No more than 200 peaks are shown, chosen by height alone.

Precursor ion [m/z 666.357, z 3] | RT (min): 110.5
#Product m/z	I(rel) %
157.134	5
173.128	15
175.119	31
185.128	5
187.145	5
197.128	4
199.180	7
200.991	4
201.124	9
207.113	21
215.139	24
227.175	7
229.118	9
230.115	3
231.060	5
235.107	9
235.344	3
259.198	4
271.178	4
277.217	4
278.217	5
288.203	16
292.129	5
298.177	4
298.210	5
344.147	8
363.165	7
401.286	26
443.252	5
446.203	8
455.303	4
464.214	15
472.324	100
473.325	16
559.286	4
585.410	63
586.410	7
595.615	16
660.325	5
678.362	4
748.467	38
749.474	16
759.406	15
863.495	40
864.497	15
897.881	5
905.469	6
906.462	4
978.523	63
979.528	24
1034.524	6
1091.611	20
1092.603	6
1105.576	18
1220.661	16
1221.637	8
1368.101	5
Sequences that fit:
  AYQTLTVEIDDYIALIR (0.99)
Elemental formula: C91H145N21O29 | Bond coverage: 13 of 16 | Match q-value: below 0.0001 | Species: Paracoccus denitrificans | Precursor neutral mass: 1996.049 Da | Stretches of unproven order: A1-Y2, L5-V7
Interpreted peaks: y4 472.324 | y5 585.410 | y8 978.523 | y7 863.495 | y6 748.467 | y1 175.119 | y3 401.286 | y8 isotope 979.528 | int TL 215.139 | a2 207.113 | y9 1091.611 | y4 isotope 473.325 | y6 isotope 749.474 | y10 1220.661 | y2 288.203 | b4 464.214 | int TV-CO 173.128 | y7 isotope 864.497 | b7-H2O 759.406 | int TV 201.124 | b2 235.107 | int VE 229.118 | b4-H2O 446.203 | int IDD 344.147 | int LI 227.175 | b3 363.165 | y5 isotope 586.410 | int LI-CO 199.180 | int DD 231.060 | int TL-CO 187.145 | int IA 185.128 | int IA-CO 157.134 | int IAL 298.210 | int YQ 292.129 | int LTVE 443.252 | int TL-H2O 197.128 | y4-NH3 455.303 | y2-NH3 271.178 | b5-H2O 559.286 | int QT 230.115

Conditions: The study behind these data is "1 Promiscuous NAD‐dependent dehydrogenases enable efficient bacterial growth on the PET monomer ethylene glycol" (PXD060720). Species: Paracoccus denitrificans SD1. Sample conditions: material: cells. Enzymatic digestion was performed using trypsin. The fragmentation method was HCD, and the measurements were made on Orbitrap Exploris 480.